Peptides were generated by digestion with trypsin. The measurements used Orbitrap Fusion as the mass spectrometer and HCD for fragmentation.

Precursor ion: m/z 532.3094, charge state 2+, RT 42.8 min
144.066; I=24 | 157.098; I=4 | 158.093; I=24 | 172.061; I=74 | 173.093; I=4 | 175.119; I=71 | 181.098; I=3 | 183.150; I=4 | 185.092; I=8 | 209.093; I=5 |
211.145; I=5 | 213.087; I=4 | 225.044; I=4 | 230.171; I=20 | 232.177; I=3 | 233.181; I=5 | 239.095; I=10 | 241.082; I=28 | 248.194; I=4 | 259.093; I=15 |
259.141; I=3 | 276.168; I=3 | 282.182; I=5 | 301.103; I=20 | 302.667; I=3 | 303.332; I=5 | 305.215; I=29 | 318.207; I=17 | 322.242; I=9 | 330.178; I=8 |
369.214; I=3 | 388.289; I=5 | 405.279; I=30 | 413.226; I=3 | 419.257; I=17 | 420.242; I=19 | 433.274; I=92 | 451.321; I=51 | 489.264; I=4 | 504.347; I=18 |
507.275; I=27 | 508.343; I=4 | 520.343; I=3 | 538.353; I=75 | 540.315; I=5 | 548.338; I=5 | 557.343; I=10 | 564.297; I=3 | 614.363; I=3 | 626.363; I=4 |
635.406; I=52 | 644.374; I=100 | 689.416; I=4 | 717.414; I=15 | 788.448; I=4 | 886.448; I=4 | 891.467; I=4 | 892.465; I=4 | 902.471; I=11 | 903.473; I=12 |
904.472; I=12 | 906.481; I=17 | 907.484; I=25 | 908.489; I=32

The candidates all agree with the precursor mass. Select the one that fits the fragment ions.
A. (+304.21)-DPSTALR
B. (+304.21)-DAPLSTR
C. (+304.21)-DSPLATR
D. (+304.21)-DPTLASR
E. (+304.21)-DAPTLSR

C.

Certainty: 95%
Peaks accounted for: {"y1-NH3+": 158.093, "y1+": 175.119, "y2-NH3+": 259.141, "y2+": 276.168, "internal PLA": 282.182, "cleaved tag": 305.215, "y3-NH3+": 330.178, "internal SPLA": 369.214, "b1+": 420.242, "b2-H2O+": 489.264, "b2+": 507.275, "y5-NH3+": 540.315, "y5+": 557.343, "y6-H2O+": 626.363, "y6+": 644.374, "a4+": 689.416, "b4+": 717.414, "b5+": 788.448}